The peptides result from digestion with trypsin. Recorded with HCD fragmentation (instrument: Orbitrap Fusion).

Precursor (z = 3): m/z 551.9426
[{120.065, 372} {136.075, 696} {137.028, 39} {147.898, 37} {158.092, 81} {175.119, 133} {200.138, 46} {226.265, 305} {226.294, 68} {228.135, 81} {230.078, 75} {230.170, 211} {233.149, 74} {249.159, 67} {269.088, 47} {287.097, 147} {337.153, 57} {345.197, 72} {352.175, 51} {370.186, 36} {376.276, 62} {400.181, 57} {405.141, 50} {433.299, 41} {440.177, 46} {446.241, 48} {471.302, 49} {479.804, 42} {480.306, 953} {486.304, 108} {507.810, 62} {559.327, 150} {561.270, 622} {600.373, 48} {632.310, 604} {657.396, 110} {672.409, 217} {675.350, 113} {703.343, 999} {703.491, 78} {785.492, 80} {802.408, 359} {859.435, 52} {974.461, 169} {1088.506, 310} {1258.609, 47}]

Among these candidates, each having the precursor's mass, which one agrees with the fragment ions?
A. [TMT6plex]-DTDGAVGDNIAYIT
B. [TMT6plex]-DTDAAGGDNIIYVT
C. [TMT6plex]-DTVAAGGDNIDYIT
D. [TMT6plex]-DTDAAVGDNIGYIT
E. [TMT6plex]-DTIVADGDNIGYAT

Answer: D

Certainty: 0.99
Peak labels: y1 120.07 | y2 233.15 | b1 345.20 | b2 446.24 | b3 561.27 | b4 632.31 | b5 703.34 | b6 802.41 | b7 859.44 | b8 974.46 | b9 1088.51 | b11 1258.61 | a5 675.35 | internal NI-CO 200.14 | internal NI 228.14 | internal DN 230.08 | internal GDN 287.10 | internal GDNI 400.18 | imm. Y 136.08 | cleaved tag 230.17